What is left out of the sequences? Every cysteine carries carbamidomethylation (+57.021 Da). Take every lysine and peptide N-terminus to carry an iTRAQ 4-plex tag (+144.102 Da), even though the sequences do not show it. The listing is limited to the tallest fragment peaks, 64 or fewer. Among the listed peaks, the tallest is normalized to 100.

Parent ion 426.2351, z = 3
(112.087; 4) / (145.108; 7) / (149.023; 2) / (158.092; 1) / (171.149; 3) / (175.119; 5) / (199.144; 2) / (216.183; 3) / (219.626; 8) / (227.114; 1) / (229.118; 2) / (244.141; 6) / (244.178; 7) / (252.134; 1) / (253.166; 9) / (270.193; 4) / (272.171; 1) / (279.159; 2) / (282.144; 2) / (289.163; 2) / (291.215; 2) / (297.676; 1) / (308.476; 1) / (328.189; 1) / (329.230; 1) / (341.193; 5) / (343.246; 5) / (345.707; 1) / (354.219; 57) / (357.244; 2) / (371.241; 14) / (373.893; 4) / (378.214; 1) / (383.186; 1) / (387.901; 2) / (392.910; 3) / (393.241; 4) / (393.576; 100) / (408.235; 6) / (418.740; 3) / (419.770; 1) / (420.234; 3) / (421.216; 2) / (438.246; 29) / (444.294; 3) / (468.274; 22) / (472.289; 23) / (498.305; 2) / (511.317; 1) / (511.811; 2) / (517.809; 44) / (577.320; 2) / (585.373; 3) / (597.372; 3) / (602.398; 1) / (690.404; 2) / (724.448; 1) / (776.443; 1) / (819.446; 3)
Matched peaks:
y1	175.119
b1	244.178
b2	343.246
b3	472.289
b4	585.373
b5²⁺	371.241
b6²⁺	419.770
y1-NH3	158.092
y2-H3PO4	244.141
y3-H3PO4	341.193
y4-H3PO4	438.246
y4-H3PO4²⁺	219.626
y5-H3PO4²⁺	297.676
y6-H3PO4²⁺	354.219
y7-H3PO4²⁺	418.740
y8-H3PO4²⁺	468.274
b5-NH3	724.448
a1	216.183
a3	444.294
prec-H3PO4³⁺	393.576
prec-H2O³⁺	420.234
internal VE	229.118
internal LR	270.193
internal VELR	498.305
immonium R-NH3	112.087
whole tag	145.108
Matches: {"VVELRPPS[Phospho]R": "99%"}
Precursor error: +1.0 ppm
Intensity explained: 73%
Bonds covered: 7 of 8
Protein match: PHD and RING finger domain-containing protein 1 (PHRF1, Q9P1Y6)
Protein's organism: Homo sapiens
Residues the ladder does not order: P7-S8

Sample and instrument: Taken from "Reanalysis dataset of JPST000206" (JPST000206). This one is from Homo sapiens. Sample conditions: strain: HCT116; material: cells; extract: IMAC phosphopeptide enrichment; itraq mix: metastatic clone (116, 117) and non-metastatic parent clone (114, 115). Proteins were digested with trypsin. MS/MS acquired on LTQ Orbitrap Velos.